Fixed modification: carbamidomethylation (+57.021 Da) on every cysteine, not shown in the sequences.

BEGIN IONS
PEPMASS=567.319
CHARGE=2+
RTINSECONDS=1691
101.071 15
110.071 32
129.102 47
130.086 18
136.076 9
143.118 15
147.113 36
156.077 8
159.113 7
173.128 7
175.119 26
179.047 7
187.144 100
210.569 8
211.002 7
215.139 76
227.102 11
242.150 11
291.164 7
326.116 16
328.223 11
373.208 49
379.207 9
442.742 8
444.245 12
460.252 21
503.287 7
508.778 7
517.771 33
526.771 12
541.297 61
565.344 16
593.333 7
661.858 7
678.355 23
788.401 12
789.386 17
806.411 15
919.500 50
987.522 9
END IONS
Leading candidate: TLLQHPAPEK
P(correct): 99%
Mods: none
Chemical formula: C51H84N14O15
Monoisotopic mass: 1132.6241 Da
Intensity explained: 78%
Fragment assignments: 101.07 -> imm Q, 110.07 -> imm H, 129.10 -> y1-H2O, 130.09 -> y1-NH3, 147.11 -> y1, 187.14 -> a2, 215.14 -> b2, 227.10 -> int(PE), 242.15 -> int(LQ), 328.22 -> b3, 373.21 -> y3, 379.21 -> int(LQH), 444.25 -> y4, 460.25 -> y8 2+, 541.30 -> y5, 565.34 -> a5, 593.33 -> b5, 678.36 -> y6, 788.40 -> y7-H2O, 789.39 -> y7-NH3, 806.41 -> y7, 919.50 -> y8, 987.52 -> b9

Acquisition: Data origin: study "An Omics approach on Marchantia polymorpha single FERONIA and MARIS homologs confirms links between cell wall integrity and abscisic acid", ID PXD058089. Species of origin: Marchantia polymorpha. Protease: trypsin. Note that the data were acquired on Q Exactive Plus with HCD fragmentation.